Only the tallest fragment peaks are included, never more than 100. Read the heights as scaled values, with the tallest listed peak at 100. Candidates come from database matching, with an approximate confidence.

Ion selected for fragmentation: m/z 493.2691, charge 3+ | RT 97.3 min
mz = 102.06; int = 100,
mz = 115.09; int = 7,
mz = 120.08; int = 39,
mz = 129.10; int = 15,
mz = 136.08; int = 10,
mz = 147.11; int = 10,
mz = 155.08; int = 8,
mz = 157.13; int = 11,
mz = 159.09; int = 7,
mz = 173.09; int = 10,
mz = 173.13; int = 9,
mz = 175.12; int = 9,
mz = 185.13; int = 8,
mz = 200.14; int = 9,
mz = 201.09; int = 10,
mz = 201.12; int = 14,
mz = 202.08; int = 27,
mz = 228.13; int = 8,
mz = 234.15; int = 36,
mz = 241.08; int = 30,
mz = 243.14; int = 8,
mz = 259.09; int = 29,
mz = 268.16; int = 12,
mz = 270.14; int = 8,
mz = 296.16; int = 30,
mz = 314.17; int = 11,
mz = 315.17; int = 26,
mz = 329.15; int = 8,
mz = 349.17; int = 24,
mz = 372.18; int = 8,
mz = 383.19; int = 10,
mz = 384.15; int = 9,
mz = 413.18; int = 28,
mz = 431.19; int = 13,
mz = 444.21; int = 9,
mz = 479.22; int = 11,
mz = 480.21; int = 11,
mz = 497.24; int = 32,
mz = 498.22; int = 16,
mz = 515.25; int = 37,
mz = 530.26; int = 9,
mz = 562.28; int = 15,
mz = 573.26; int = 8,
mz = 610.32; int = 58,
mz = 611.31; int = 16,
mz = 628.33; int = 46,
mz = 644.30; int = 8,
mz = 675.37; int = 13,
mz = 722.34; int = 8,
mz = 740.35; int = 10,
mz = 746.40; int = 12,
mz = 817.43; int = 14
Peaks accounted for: {"102.06": "a(1)", "120.08": "immonium F", "129.10": "y(1)-H2O", "147.11": "y(1)", "234.15": "y(2)", "329.15": "internal NVD", "349.17": "y(3)", "431.19": "b(4)-H2O", "530.26": "b(5)-H2O", "562.28": "y(5)", "675.37": "y(6)", "746.40": "y(7)"}
Top hit: EFATVLAALNVDSK
Posterior probability: 0.99
Modified residues: none | Error: +2.1 ppm | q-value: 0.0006 | From protein: Large ribosomal subunit protein uL4 (rplD, A0AAX1K1J5) | Location: 138-151 | Precursor neutral mass: 1476.785 Da | Residues the ladder does not order: E1-A7, N10-V11

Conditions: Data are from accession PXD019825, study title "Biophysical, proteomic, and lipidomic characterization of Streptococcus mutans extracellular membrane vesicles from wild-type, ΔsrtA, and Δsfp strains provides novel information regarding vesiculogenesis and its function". Sample organism: Streptococcus mutans serotype C. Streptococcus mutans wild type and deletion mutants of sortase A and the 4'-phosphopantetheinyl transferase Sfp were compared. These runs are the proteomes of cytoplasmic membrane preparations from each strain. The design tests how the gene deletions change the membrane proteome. Recorded for this sample: material: cytoplasmic membrane; medium: Terleckyj defined medium; genotype: srtA deletion. The protease used was trypsin. The instrument used was Q Exactive HF.